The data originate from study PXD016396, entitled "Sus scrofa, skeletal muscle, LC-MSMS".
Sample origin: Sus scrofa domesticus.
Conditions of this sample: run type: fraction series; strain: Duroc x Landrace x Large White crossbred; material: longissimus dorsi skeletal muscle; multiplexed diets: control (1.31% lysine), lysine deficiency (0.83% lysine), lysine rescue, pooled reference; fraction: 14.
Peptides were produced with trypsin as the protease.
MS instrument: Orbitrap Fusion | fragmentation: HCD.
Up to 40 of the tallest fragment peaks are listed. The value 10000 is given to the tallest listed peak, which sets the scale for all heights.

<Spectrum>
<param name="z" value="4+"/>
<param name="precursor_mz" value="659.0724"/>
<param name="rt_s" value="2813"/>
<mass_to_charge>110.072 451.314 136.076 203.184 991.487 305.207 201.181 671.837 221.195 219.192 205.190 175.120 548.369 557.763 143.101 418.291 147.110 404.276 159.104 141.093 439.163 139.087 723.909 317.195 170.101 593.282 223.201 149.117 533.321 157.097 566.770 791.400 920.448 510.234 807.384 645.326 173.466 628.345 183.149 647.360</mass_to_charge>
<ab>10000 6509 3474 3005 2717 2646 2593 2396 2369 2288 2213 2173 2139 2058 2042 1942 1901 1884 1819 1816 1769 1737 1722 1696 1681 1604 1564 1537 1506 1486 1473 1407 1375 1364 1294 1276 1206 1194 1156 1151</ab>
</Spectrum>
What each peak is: y(1) +R (175.12), y(3) +AA (317.20), b(1) +(itraq8)-L (418.29), b(2) +D (533.32), b(3) +N (647.36), b(4) +C(cam) (807.38), b(7)^2 +HST (566.77), b(9)^2 +PL (671.84), y(7)-CH4SO (791.40), y(8)-CH4SO (920.45), b(7)-H2O^2 (557.76), imm H (110.07), imm Y (136.08)
Putative IDs:
1. (itraq8)-LDNC(cam)HSTPLHVAEYM(ox)LDAAR	0.90
Molecular formula: C105[13C]7H177N32[15N]O36S2
Explained intensity: 37%
Bonds covered: 8 of 19
Measured neutral mass: 2632.260 Da
Order not fixed by the main ion series: H5-T7, P8-L9, H10-D17